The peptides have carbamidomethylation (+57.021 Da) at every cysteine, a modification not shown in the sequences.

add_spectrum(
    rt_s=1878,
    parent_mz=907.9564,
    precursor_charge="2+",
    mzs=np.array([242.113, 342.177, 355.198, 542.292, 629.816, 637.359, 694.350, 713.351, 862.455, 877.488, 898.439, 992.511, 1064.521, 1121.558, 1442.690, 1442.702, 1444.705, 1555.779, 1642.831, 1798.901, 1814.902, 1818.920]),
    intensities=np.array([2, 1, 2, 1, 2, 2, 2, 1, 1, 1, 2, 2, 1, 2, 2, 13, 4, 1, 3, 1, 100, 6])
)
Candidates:
#1 TASIPSHEDVYNAIAAR | 90%
Modified residues: none
Elemental formula: C78H123N23O27
Explained intensity: 86%
Cleavages seen: 7 of 16
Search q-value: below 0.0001
Protein: GntR-family transcriptional regulator (CCNA_00824, A0A0H3C5M5)
Position in protein: 190-206
Species: Caulobacter vibrioides
Matched peaks:
| m/z | ion |
|---|---|
| 242.113 | b3-H2O |
| 355.198 | b4-H2O |
| 629.816 | y11++ |
| 694.350 | b7 |
| 713.351 | y13-NH3++ |
| 877.488 | y8 |
| 992.511 | y9 |
| 1121.558 | y10 |
| 1442.702 | y13 |
| 1555.779 | y14 |
| 1642.831 | y15 |
| 1814.902 | p |

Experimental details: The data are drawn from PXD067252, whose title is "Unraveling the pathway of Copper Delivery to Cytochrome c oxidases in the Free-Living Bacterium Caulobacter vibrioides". Sample species: Caulobacter vibrioides NA1000. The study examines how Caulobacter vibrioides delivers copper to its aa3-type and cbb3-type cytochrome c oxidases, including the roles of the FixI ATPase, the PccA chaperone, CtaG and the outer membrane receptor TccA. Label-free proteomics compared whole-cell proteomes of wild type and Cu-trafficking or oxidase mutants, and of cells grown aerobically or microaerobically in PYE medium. Sample details: strain: NA1000; material: whole cells. Digestion protease: trypsin. Instrument for these spectra: timsTOF Pro.